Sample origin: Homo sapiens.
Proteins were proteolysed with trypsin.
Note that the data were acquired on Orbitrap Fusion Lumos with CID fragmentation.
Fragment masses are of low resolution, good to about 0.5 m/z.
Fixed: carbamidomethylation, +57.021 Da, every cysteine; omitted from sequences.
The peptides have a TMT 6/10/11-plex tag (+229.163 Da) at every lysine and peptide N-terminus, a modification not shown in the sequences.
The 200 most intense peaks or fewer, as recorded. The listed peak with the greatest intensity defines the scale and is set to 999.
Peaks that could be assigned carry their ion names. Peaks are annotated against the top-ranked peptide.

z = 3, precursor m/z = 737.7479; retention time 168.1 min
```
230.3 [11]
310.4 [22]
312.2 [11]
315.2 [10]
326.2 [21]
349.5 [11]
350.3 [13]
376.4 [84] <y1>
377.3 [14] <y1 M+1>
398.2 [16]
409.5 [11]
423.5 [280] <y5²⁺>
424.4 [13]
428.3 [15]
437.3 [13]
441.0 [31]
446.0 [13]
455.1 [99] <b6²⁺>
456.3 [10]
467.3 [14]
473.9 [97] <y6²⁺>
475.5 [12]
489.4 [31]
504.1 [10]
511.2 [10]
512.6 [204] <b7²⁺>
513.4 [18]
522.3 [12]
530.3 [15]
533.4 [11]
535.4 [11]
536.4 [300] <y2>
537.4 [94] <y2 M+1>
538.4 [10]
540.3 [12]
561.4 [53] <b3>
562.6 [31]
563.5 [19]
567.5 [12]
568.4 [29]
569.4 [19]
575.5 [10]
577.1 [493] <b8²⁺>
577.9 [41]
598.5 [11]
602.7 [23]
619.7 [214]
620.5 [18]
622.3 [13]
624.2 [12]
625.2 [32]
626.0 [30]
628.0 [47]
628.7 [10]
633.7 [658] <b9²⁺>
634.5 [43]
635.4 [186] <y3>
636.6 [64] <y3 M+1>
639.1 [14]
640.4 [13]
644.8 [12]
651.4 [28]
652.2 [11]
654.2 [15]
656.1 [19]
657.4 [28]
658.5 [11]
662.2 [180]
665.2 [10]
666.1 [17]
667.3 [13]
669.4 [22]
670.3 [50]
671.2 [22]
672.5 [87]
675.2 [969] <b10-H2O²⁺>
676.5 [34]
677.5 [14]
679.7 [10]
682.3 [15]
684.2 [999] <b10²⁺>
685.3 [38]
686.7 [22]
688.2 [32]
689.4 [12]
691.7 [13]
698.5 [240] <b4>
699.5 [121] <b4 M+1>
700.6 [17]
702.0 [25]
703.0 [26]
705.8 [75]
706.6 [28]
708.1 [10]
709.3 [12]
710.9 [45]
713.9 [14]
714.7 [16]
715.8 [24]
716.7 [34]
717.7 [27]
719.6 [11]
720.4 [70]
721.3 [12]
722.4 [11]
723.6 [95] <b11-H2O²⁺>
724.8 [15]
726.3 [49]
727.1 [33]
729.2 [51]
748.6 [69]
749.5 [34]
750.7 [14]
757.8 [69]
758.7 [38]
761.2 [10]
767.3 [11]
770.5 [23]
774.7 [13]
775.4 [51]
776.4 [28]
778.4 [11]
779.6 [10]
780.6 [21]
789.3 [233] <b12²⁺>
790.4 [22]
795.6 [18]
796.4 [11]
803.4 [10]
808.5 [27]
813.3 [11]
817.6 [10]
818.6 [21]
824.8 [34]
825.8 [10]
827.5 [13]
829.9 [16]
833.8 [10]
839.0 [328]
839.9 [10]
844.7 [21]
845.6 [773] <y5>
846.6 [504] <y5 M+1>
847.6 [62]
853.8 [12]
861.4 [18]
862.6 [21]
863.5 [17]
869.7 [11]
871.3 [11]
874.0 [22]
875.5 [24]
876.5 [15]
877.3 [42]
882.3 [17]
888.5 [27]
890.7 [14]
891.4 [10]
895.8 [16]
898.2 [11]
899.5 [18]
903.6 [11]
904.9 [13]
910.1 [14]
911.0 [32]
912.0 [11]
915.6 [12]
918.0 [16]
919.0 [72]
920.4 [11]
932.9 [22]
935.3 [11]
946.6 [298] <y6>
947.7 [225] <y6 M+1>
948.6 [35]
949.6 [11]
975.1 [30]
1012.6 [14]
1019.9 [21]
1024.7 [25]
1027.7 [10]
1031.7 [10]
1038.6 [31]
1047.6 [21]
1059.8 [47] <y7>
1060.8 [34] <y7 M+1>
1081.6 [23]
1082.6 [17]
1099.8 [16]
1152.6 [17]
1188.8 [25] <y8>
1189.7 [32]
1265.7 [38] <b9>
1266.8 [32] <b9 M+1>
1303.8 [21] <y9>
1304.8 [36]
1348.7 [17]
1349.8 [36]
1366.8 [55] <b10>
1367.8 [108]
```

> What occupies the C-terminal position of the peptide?
Lysine (K)

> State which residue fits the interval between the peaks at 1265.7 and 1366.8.
Taking the difference yields 101.1, in agreement with threonine (T), residue mass 101.0.

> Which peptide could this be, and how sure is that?
* SMLHPLDEITPLVCK	99%

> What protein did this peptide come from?
Anaphase-promoting complex subunit 1 (ANAPC1, Q9H1A4), residues 212 to 226.